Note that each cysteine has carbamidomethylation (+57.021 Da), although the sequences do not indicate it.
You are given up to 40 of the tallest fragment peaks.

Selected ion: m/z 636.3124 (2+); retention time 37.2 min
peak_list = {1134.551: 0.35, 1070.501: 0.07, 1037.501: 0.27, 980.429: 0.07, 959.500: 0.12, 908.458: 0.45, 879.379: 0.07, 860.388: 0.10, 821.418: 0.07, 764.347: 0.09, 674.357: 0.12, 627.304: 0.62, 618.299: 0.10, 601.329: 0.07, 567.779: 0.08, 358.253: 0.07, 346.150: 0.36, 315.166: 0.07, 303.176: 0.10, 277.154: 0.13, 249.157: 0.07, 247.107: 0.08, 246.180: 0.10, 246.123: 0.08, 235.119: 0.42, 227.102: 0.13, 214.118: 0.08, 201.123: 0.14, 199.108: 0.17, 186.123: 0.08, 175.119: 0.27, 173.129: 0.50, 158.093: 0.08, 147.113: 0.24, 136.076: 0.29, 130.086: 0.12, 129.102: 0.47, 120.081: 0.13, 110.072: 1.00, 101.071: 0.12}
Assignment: HPESFSNQLGR, probability 0.99
Modified residues: none
Formula: C54H82N18O18
Theoretical neutral mass: 1270.6054 Da
Mass error: +3.8 ppm
Cleavages seen: 6 of 10
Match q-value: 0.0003
Precursor neutral mass: 1270.610 Da
Identified fragments:
175.12: y1
674.36: y6
821.42: y7
908.46: y8
1037.50: y9
1134.55: y10
567.78: y10 2+
235.12: b2
158.09: y1-NH3
346.15: b3-H2O
627.30: precursor-H2O 2+
199.11: int. PE-CO
227.10: int. PE
101.07: Imm-Q
110.07: Imm-H
120.08: Imm-F

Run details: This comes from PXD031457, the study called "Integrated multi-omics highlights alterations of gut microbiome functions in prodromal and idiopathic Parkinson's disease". Experimental condition: organism: human gut metagenome; material: feces. Digestion of the proteins employed trypsin. The peptides were measured on Q Exactive HF.